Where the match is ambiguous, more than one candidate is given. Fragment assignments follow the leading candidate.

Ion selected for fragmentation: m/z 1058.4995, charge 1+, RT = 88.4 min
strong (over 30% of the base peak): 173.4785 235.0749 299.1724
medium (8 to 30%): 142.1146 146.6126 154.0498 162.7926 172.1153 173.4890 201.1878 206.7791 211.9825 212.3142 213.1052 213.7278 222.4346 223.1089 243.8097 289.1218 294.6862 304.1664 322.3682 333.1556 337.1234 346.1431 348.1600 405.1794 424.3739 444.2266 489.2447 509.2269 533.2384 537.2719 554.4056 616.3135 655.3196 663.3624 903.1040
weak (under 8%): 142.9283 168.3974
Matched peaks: y2 at 223.11, b2 at 235.07, b3 at 348.16, b4 at 405.18, b5 at 533.24, y3-H2O at 304.17, b6-CH4SO at 616.31, int IGQ at 299.17, int GQF at 333.16
Top candidate: SM(ox)IGQFGVGF [99%]
PTMs: oxidation on M2
Molecular formula: C48H71N11O14S
Intensity explained: 36%
Backbone bonds with an ion: 5 of 9
Residues whose order the peaks leave open: S1-M2, F6-V8, G9-F10

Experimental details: Biological source: Homo sapiens. Experimental condition: run type: fraction series; strain: SK-N-MC expressing HLA-A*02:01; material: cells; health: Ewing sarcoma; treatment: untreated; extract: HLA class I peptides (bb7.2 immunoprecipitation); fraction: 1. These peptides were analyzed without prior protease digestion. The instrument used was Orbitrap Fusion.